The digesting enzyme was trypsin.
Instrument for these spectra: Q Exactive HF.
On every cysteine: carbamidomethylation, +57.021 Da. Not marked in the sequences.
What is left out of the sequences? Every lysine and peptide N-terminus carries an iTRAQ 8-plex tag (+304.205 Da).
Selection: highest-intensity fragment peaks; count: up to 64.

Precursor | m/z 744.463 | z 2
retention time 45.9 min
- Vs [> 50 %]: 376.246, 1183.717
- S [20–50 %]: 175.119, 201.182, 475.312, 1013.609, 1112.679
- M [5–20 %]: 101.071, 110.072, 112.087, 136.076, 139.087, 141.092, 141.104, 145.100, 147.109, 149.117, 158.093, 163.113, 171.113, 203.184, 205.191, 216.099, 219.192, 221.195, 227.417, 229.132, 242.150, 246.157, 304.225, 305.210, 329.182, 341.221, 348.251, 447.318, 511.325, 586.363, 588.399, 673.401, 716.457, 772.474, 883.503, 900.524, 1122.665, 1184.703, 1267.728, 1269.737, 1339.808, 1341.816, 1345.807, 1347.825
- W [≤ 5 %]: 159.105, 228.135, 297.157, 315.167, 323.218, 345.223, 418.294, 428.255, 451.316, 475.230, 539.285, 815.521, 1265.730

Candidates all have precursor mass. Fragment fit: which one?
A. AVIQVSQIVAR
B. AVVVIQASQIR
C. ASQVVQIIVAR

A, which is AVIQVSQIVAR. Matched b and y fragment ions: 14 for A, 5 for B and 5 for C.

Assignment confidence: 0.99
Explained peaks: 101.07 (immonium Q), 112.09 (immonium R-NH3), 158.09 (y1-NH3), 171.11 (internal VA), 175.12 (y1), 216.10 (internal SQ), 228.14 (internal QV), 229.13 (y2-NH3), 242.15 (internal IQ), 246.16 (y2), 297.16 (internal QVS-H2O), 305.21 (intact tag), 315.17 (internal QVS), 329.18 (internal SQI), 345.22 (y3), 348.25 (a1), 376.25 (b1), 447.32 (a2), 475.31 (b2), 586.36 (y5), 588.40 (b3), 673.40 (y6), 716.46 (b4), 772.47 (y7), 815.52 (b5), 883.50 (y8-NH3), 900.52 (y8), 1013.61 (y9), 1112.68 (y10)